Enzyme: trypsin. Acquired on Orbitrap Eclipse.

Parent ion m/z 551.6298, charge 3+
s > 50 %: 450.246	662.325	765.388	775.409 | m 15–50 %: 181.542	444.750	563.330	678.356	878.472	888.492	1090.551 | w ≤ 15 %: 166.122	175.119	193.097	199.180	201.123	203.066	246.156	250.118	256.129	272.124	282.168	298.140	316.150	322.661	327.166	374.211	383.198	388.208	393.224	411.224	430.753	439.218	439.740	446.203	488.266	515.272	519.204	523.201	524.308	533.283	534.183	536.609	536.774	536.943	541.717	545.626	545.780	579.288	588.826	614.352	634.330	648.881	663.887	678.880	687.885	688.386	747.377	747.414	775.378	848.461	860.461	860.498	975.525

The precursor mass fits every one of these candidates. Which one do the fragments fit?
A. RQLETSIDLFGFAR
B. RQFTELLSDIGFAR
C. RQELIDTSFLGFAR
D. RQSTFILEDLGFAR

Pick B, RQFTELLSDIGFAR. Compare the matched b and y ions: 4 for A, 21 for B, 8 for C and 11 for D.

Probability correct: 99%
Ion assignments: 775.409 is b6+; 765.388 is y7+; 450.246 is y4+; 662.325 is b5+; 678.356 is y6+; 563.330 is y5+; 1090.551 is b9+; 888.492 is b7+; 878.472 is y8+; 444.750 is b7++; 393.224 is y3+; 545.626 is precursor-H2O+++; 175.119 is y1+; 747.414 is a6+; 201.123 is int LS; 536.774 is b9-H2O++; 388.208 is b6++; 282.168 is y5++; 545.780 is b9++; 488.266 is b8++; 747.377 is y7-H2O+; 860.498 is a7+; 298.140 is int LSD-H2O; 316.150 is int LSD; 533.283 is b4+; 246.156 is y2+; 322.661 is b5-H2O++; 515.272 is b4-H2O+; 975.525 is b8+; 203.066 is int SD; 383.198 is y7++; 634.330 is a5+; 439.740 is y8++; 860.461 is y8-H2O+